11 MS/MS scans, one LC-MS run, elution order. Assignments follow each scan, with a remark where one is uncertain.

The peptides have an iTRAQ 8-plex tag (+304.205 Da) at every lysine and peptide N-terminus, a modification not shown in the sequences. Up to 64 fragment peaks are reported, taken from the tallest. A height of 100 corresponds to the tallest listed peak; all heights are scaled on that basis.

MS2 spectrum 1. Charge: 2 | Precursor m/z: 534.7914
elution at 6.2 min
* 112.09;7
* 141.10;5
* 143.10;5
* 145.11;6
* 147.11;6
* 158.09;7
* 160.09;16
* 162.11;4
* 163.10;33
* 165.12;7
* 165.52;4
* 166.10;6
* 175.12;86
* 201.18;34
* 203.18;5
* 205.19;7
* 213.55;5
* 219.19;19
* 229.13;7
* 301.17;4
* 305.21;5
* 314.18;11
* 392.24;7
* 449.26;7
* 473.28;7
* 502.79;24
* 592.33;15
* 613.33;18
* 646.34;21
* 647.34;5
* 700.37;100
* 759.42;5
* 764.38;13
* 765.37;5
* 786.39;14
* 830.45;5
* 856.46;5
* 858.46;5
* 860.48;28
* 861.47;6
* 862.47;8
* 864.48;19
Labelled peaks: nothing assigned
Interpretation: not identified

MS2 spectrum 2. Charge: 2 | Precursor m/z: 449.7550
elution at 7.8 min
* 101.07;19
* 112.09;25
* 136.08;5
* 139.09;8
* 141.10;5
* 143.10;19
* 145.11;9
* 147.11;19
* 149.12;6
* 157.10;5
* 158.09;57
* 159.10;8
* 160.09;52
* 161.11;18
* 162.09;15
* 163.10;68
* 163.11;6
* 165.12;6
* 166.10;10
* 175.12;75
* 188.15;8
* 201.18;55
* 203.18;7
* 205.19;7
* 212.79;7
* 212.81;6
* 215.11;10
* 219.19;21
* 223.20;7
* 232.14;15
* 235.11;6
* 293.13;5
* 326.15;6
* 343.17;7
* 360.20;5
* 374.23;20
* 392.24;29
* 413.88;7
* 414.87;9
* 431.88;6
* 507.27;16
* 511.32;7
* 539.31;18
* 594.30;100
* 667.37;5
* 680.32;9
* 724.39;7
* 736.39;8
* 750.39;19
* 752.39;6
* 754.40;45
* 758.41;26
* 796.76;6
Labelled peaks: nothing assigned
Interpretation: unidentified

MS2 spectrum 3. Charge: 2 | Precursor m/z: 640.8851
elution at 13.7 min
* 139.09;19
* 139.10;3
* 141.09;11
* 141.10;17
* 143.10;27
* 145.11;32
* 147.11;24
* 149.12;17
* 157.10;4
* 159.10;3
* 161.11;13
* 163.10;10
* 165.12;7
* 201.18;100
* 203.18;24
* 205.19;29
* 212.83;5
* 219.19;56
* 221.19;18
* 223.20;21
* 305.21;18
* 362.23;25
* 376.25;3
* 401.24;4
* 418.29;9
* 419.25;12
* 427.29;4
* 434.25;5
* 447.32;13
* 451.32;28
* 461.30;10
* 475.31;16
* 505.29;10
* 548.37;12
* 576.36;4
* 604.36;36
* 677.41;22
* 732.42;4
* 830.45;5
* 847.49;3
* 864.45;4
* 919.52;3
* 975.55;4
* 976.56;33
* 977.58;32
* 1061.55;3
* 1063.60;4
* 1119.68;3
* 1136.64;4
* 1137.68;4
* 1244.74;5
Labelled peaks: nothing assigned
Interpretation: unidentified

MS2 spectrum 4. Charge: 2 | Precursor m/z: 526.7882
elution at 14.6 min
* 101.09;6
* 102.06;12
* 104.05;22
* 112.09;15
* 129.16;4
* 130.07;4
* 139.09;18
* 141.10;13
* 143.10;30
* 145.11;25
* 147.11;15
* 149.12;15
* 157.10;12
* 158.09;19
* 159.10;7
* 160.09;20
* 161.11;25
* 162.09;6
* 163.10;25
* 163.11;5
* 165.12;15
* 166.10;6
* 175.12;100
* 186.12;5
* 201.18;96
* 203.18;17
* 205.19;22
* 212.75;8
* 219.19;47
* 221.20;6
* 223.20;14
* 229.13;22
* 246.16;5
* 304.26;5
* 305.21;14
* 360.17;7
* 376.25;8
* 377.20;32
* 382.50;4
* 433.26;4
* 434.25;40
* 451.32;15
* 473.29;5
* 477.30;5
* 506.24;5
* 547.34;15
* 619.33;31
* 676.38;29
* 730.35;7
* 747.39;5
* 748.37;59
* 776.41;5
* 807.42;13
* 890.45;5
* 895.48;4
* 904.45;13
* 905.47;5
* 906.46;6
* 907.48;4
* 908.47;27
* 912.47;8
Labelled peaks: nothing assigned
Interpretation: not identified

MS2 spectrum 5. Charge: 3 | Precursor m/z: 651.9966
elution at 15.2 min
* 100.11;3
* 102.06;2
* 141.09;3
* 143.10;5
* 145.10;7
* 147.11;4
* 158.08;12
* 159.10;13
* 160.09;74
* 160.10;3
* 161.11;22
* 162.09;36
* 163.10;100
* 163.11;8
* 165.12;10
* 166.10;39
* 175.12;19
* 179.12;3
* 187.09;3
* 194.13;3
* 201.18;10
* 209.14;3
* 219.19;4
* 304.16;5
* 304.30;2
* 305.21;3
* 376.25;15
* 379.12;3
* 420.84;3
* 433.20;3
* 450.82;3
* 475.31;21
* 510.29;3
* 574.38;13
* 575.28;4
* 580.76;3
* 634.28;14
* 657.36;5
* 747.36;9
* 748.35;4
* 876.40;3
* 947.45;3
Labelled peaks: nothing assigned
Interpretation: no peptide assigned
Seems to contain ions of: AVVETSDAELSNEER, charge 3, m/z 651.66; its peaks: 175.12: y1; 304.16: y2; 433.20: y3; 475.31: b2; 574.38: b3; 634.28: y5; 747.36: y6; 947.45: y8

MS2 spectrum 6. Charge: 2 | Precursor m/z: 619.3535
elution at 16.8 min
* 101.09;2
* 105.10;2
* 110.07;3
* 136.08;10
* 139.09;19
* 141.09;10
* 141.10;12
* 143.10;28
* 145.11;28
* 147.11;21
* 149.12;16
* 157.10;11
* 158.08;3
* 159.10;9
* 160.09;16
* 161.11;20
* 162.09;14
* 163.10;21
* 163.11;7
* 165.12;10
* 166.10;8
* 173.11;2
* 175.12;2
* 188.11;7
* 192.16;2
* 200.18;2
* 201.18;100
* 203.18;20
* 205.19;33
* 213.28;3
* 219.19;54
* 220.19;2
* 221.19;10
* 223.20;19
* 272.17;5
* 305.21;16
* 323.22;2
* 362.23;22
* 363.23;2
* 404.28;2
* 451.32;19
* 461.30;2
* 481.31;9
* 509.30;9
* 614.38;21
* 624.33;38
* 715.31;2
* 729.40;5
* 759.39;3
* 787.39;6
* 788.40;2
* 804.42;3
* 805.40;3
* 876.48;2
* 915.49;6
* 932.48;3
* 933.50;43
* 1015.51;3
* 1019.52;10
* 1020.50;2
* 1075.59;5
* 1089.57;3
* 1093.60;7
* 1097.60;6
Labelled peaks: nothing assigned
Interpretation: no reliable match

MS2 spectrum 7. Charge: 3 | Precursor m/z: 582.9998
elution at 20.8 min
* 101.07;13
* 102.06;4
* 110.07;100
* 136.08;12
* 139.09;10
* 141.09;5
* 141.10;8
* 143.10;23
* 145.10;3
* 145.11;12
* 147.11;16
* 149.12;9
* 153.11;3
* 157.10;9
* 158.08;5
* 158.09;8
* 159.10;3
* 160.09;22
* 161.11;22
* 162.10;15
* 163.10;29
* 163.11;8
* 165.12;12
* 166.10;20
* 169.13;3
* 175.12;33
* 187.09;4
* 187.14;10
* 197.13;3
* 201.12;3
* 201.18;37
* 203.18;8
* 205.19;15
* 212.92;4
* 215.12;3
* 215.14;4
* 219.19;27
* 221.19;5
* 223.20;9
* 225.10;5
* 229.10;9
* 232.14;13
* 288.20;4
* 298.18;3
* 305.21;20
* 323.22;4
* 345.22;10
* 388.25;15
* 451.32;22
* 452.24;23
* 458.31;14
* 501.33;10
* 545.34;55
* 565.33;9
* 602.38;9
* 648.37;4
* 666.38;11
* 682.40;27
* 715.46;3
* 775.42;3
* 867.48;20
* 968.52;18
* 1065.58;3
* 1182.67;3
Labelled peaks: 175.12: y1 +R; 232.14: y2 +G; 345.22: y3 +I; 458.31: y4 +I; 545.34: y5 +S; 682.40: y6 +H; 867.48: y8 +GQ; 968.52: y9 +T; 1182.67: y11 +TL; 648.37: y12++ +L; 452.24: b1 +M(ox); 565.33: b2 +L; 666.38: b3 +T; 1065.58: b7; 158.09: y1-NH3; 215.12: y2-NH3; 501.33: b2-CH4SO; 602.38: b3-CH4SO; 187.14: internal-LT-CO; 197.13: internal-LT-H2O; 201.12: internal-SI; 215.14: internal-LT; 225.10: internal-HS; 101.07: Imm-Q; 110.07: Imm-H
Interpretation: M(ox)LTLTGQHSIIGR, probability 0.99
Elemental formula: C68[13C]7H131N22[15N]O22S | Theoretical neutral mass: 1745.9765 Da | Precursor error: +0.6 ppm | Explained intensity: 48% | Backbone bonds with an ion: 11 of 12

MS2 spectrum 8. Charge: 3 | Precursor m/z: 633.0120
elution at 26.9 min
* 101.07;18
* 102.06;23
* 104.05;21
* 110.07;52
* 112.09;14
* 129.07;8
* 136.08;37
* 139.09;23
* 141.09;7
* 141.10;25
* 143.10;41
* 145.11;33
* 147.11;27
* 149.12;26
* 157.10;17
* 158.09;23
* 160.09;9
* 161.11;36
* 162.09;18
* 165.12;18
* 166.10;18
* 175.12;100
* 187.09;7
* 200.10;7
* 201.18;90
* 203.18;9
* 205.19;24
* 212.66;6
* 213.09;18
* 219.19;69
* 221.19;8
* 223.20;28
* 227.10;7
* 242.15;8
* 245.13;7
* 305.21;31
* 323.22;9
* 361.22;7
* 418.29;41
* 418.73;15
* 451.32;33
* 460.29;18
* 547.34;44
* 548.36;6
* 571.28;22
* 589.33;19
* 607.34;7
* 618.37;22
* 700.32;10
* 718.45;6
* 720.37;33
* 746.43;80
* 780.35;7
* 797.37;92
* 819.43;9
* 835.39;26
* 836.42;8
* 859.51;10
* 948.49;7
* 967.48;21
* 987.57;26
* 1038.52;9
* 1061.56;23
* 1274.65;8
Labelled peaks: 175.12: y1 +R; 571.28: y4 +MQH; 700.32: y5 +E; 797.37: y6 +P; 967.48: y8 +GI; 1038.52: y9 +A; 418.29: b1 +L; 547.34: b2 +E; 618.37: b3 +A; 746.43: b4 +Q; 859.51: b5 +L; 987.57: b7 +AG; 158.09: y1-NH3; 780.35: y6-NH3; 242.15: internal-LAG; 101.07: Imm-Q; 102.06: Imm-E; 104.05: Imm-M; 110.07: Imm-H; 112.09: Imm-R-NH3; 305.21: intact tag
Interpretation: LEAQLAGIPEMQHR, probability 0.99
Elemental formula: C75[13C]7H137N24[15N]O24S | Theoretical neutral mass: 1896.0194 Da | Precursor error: -2.8 ppm | Explained intensity: 44% | Backbone bonds with an ion: 11 of 13

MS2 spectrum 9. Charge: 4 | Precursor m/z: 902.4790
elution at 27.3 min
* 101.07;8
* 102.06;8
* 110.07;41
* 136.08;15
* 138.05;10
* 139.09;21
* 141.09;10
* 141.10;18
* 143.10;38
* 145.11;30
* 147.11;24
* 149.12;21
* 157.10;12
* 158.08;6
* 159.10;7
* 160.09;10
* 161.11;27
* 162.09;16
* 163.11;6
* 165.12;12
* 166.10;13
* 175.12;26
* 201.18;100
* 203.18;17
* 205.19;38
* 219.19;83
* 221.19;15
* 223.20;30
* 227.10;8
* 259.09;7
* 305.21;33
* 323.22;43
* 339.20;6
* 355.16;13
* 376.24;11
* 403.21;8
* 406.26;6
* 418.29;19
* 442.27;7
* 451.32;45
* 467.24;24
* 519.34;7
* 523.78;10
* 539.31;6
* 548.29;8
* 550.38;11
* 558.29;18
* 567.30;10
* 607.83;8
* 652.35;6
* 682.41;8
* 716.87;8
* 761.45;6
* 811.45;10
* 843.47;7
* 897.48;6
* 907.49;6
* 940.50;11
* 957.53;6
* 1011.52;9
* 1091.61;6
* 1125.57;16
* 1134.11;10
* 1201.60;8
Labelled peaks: nothing assigned
Interpretation: no peptide assigned

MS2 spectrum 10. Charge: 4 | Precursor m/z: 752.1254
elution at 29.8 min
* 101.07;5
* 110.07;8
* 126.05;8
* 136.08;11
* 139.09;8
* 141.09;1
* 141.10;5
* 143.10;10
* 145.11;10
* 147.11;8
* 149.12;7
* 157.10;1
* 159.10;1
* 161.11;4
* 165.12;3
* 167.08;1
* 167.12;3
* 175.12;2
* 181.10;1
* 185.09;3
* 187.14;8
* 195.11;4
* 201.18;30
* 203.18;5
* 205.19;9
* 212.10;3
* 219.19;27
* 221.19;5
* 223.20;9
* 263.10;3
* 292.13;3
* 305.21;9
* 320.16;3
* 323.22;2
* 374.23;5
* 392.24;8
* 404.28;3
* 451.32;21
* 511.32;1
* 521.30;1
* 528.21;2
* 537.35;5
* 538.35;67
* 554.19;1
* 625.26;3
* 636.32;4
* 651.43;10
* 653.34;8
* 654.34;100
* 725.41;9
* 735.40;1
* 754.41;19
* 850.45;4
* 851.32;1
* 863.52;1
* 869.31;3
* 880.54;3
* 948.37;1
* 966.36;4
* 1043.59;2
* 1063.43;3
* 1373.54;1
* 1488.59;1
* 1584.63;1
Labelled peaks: 451.32: y1 +K; 538.35: y2 +S; 651.43: y3 +I; 880.54: y5 +QT; 1043.59: y6 +Y; 392.24: b1 +S; 654.34: b3 +FD; 850.45: b5 +VP; 863.52: y5-NH3; 521.30: b2-H2O; 636.32: b3-H2O; 735.40: b4-H2O; 511.32: a2; 157.10: internal-PS-CO; 167.08: internal-PS-H2O; 167.12: internal-PP-CO; 185.09: internal-PS; 195.11: internal-PP; 263.10: internal-FD; 292.13: internal-YQ; 528.21: internal-PPSMD; 625.26: internal-PPPSMD; 101.07: Imm-Q; 110.07: Imm-H; 136.08: Imm-Y; 305.21: intact tag
Interpretation: SFDVPPPSMDEGHDFYQTISK, probability 0.90
Elemental formula: C121[13C]14H201N31[15N]2O42S | Theoretical neutral mass: 3004.4738 Da | Precursor error: -0.4 ppm | Explained intensity: 54% | Backbone bonds with an ion: 8 of 20

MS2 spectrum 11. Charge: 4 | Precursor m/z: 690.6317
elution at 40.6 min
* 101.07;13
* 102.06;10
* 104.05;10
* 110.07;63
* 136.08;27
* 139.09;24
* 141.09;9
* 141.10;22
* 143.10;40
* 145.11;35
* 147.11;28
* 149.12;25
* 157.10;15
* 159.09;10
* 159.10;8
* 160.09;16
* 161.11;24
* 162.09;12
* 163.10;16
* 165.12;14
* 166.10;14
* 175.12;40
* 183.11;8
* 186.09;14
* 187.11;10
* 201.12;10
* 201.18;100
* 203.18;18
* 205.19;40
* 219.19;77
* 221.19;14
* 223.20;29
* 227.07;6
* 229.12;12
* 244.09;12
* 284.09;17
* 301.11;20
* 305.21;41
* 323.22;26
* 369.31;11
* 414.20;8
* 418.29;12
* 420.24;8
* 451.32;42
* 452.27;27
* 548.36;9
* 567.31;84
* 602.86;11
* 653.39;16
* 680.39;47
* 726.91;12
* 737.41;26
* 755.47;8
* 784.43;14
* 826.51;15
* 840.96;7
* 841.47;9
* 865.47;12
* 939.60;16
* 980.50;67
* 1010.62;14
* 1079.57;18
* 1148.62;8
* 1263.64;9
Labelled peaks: 451.32: y1 +K; 826.51: y4 +EFV; 939.60: y5 +L; 841.47: y12++; 680.39: b3 +VFE; 865.47: b5 +QG; 101.07: Imm-Q; 102.06: Imm-E; 305.21: intact tag
Interpretation: VFEQGGVGVVVDQDSLEFVK, probability 0.60

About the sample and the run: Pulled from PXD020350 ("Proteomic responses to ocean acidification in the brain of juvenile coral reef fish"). Taxonomy: Acanthochromis polyacanthus. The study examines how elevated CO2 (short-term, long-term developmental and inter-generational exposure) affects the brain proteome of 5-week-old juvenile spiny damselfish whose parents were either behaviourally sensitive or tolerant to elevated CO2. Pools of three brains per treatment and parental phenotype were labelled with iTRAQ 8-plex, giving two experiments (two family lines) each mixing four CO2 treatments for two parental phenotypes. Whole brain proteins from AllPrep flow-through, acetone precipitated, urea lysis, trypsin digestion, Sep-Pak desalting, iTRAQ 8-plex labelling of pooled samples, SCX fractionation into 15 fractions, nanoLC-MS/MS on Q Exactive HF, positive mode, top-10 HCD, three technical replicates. Enzyme: trypsin. Data acquired on Q Exactive HF.